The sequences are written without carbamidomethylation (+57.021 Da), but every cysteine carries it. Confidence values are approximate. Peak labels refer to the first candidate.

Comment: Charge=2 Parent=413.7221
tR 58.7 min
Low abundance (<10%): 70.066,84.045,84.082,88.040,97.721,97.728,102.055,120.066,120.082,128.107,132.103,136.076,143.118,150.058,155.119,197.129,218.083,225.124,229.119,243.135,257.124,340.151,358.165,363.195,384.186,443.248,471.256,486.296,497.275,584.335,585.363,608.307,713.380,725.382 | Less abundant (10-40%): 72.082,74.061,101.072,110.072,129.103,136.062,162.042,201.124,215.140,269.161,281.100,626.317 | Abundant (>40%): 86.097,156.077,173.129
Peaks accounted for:
  156.08 y1 +H
  269.16 y2 +I
  384.19 y3 +D
  497.28 y4 +L
  626.32 y5 +E
  725.38 y6 +V
  363.20 y6^2
  201.12 b2 +TV
  443.25 b4 +EL
  608.31 y5-H2O
  74.06 a1
  173.13 a2
  215.14 EL-CO internal
  225.12 EL-H2O internal
  229.12 VE internal
  243.14 EL internal
  340.15 ELD-H2O internal
  358.17 ELD internal
  72.08 Imm-V
  84.05 Imm-E-H2O
  86.10 Imm-L/I
  88.04 Imm-D
  102.06 Imm-E
  110.07 Imm-H
Proposed sequence: TVELDIH (0.99)
Modified residues: none
Precursor error: +7.8 ppm
Explained intensity: 73%
Backbone bonds with an ion: 6 of 6
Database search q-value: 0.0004
Protein's organism: Nematostella vectensis
Measured neutral mass: 825.430 Da
Cleavage: one end was not made by the enzyme

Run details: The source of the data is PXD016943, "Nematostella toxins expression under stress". The analysed material came from Nematostella vectensis. Recorded for this sample: material: whole polyps (3 females pooled); strain: North Carolina population; treatment: control (20 °C, normal conditions). Proteins were proteolysed with trypsin. Fragmentation was carried out by HCD, with Q Exactive as the instrument.